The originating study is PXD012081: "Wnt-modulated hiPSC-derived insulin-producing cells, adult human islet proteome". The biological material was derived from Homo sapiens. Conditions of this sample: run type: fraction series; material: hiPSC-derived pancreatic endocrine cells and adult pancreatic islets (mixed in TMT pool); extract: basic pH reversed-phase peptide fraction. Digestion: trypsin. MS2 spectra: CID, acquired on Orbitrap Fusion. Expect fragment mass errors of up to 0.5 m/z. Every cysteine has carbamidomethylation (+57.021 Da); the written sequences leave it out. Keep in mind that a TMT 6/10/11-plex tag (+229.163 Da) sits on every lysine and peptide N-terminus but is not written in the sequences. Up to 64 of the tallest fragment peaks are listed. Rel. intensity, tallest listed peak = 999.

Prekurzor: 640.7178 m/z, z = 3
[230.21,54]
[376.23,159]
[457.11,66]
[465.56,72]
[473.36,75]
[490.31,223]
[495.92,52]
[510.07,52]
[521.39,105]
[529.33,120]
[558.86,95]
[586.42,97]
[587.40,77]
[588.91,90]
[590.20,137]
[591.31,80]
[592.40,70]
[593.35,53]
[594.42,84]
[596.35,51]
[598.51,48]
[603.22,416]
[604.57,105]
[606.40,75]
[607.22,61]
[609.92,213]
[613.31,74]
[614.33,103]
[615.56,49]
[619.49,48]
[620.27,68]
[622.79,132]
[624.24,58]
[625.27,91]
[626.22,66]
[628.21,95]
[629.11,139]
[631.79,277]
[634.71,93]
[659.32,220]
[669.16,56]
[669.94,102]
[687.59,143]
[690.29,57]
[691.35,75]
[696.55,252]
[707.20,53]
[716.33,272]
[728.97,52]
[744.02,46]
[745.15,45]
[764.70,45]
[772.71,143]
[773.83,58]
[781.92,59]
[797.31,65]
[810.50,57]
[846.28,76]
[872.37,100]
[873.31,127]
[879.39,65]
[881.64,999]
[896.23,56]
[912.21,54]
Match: ALDREVQYLLNK [0.99]
Modifications: only the fixed ones | Backbone bonds with an ion: 6 of 11 | Measured neutral mass: 1919.132 Da | Cleavage: one end was not made by the enzyme | Order taken from the database: L2-D3, R4-Q7, Y8-L9
Marked peaks: 603.22 (y3), 716.33 (y4 or b10 2+), 696.55 (y9 2+), 490.31 (y2), 659.32 (b9 2+), 376.23 (y1), 687.59 (y9-H2O 2+), 529.33 (b3), 521.39 (b7 2+), 586.42 (y3-NH3), 634.71 (parent-H2O 3+), 879.39 (y5), 810.50 (y11 2+)